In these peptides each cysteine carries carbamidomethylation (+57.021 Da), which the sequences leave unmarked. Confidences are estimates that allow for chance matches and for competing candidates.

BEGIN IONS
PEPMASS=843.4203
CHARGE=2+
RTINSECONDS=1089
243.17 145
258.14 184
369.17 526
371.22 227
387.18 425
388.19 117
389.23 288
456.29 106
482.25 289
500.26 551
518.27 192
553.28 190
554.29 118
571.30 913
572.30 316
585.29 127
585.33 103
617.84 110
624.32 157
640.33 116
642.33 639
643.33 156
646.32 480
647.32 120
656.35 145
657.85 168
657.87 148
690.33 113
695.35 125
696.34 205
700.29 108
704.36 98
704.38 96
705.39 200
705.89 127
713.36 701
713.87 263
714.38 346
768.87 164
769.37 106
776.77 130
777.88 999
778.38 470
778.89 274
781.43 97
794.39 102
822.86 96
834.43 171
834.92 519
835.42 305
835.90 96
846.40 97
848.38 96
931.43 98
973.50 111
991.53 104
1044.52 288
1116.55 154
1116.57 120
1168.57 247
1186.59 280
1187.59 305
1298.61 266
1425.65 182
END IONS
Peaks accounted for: y3 (389.23) | y4 (518.27) | y5 (646.32) | y8 (973.50) | y9 (1044.52) | y11 (1186.59) | b3 (387.18) | b4 (500.26) | b5 (571.30) | b6 (642.33) | b7 (713.36) | b11 (1168.57) | b13 (1425.65) | b14++ (777.88) | y2-H2O (243.17) | y3-H2O (371.22) | b3-H2O (369.17) | b4-H2O (482.25) | b5-H2O (553.28) | b6-H2O (624.32) | b7-H2O (695.35) | b7-NH3 (696.34) | precursor-H2O++ (834.43) | b3 M+1 (388.19) | b5 M+1 (572.30) | b6 M+1 (643.33) | y5 M+1 (647.32)
Peptide call: EEQLAAAKAQQEQEL
ID confidence: firm
Monoisotopic mass: 1684.8268 Da | Bond coverage: 10 of 14 | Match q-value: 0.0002 | From protein: Glucosidase 2 subunit beta (PRKCSH, P14314) | Position in protein: 199-213

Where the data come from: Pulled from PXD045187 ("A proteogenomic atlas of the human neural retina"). Species: Homo sapiens. Recorded for this sample: material: neural retina; clinical group: healthy (no visual impairment). Digestion enzyme: chymotrypsin. Data were collected on timsTOF Pro 2. Fragment m/z values are accurate only to about 0.5.